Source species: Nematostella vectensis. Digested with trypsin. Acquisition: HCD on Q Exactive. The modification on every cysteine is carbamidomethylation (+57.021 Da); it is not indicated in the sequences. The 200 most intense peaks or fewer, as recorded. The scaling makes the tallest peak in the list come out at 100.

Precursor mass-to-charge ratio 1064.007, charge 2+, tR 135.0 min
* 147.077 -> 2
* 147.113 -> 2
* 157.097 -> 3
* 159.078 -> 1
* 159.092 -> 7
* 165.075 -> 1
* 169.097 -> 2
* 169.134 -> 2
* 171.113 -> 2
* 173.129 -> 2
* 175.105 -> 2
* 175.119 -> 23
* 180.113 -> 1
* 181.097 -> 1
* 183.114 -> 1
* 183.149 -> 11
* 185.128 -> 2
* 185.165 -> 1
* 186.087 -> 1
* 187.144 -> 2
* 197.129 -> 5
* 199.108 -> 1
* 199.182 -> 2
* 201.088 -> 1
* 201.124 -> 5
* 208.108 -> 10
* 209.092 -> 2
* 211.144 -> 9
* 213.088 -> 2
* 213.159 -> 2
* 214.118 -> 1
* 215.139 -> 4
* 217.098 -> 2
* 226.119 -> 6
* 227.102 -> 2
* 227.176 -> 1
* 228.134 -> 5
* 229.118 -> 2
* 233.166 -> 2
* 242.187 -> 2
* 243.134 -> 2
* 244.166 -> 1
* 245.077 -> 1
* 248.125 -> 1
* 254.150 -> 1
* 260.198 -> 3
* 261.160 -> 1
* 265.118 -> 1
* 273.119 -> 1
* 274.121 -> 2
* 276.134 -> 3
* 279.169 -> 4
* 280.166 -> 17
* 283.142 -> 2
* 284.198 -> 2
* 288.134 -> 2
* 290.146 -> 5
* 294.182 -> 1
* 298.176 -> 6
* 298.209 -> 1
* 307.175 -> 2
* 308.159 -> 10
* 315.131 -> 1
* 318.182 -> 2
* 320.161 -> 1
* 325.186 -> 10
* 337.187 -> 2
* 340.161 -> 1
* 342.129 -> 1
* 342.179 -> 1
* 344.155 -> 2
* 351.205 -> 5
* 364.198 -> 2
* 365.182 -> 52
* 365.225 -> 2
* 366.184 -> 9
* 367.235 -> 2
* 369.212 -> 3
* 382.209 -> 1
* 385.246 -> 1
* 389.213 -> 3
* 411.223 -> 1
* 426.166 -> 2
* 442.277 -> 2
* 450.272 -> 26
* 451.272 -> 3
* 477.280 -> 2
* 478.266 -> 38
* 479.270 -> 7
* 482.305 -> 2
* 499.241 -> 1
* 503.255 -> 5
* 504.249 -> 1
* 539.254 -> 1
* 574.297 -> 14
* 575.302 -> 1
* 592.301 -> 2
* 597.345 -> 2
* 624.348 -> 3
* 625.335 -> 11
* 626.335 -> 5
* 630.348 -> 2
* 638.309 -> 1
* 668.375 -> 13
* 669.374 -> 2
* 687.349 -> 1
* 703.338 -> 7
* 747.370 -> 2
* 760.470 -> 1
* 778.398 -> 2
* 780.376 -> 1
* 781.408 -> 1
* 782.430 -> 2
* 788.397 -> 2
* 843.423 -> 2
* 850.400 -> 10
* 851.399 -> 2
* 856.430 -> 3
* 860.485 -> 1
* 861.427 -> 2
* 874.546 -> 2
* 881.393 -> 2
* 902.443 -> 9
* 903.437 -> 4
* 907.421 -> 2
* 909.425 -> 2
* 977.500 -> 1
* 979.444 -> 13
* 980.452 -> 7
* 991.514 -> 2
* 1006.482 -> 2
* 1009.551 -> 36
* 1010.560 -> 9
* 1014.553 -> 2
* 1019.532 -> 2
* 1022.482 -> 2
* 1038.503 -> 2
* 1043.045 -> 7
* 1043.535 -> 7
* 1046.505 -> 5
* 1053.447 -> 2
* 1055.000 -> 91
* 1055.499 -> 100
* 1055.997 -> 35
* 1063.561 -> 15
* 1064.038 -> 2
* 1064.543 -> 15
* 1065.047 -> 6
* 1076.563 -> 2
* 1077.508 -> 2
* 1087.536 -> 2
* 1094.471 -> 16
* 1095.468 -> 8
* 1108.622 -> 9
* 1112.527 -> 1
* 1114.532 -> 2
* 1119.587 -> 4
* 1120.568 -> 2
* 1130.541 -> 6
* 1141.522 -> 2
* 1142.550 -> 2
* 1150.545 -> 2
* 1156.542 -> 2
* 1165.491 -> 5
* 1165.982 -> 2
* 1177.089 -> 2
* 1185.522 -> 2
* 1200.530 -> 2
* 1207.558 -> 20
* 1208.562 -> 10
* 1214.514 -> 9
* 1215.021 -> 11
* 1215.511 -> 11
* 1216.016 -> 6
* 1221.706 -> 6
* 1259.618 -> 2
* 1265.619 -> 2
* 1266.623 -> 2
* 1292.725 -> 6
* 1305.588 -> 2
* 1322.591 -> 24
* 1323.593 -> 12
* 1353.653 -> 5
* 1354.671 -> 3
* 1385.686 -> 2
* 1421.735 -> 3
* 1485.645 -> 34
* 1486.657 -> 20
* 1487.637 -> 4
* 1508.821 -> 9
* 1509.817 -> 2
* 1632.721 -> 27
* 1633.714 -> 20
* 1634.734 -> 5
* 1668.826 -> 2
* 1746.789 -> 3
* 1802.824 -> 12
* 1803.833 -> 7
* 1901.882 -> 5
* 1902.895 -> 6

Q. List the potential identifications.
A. QPVGLFYDLDEFEANVDR 99%

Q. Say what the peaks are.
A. 1055.499 prec-H2O++ 13C, 1055.000 prec-H2O++, 365.182 b4-NH3+, 478.266 b5-NH3+, 1055.997 prec-H2O++ 13C2, 1485.645 y12+, 1632.721 y13+, 1322.591 y11+, 175.119 y1+, 1633.714 y13+ 13C, 1486.657 y12+ 13C, 1207.558 y10+, 1094.471 y9+, 574.297 y5+, 979.444 y8+, 1323.593 y11+ 13C, 1802.824 y15+, 625.335 b6-NH3+, 325.186 b3+, 308.159 b3-NH3+, 208.108 b2-H2O+, 1208.562 y10+ 13C, 850.400 y7+, 366.184 b4-NH3+ 13C, 902.443 b8-H2O+, 1095.468 y9+ 13C, 1803.833 y15+ 13C, 703.338 y6+, 479.270 b5-NH3+ 13C, 980.452 y8+ 13C, 1902.895 y16+ 13C, 226.119 b2+, 1130.541 b10-H2O+, 1901.882 y16+, 626.335 b6-NH3+ 13C, 503.255 y4+, 197.129 int PV, 201.124 int DL-CO, 290.146 y2+, 157.097 int VG, 389.213 y3+, 624.348 b6-H2O+, 318.182 int GLF, 364.198 b4-H2O+, 171.113 int GL, 229.118 int DL, 426.166 int FYD, 477.280 b5-H2O+, 851.399 y7+ 13C, 169.134 int PV-CO, 788.397 b7-NH3+, 209.092 b2-NH3+, 367.235 int PVGL, 307.175 b3-H2O+, 233.166 int LF-CO, 245.077 int DE, 315.131 int EAN, 254.150 int PVG, 261.160 int LF, 382.209 b4+, 539.254 int LFYD, 575.302 y5+ 13C, 201.088 int EA, 214.118 int NV, 273.119 y2-NH3+, 186.087 int AN

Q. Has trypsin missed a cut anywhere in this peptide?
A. Missed sites: 0.

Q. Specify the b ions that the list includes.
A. b2, b3 and b4.

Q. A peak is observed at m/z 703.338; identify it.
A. Identity of m/z 703.338: y6+ - the last 6 residues (EANVDR), charge 1+.

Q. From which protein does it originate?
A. Orn/DAP/Arg decarboxylase 2 N-terminal domain-containing protein (NEMVEDRAFT_v1g237274, A7SHW6), residues 33 to 50.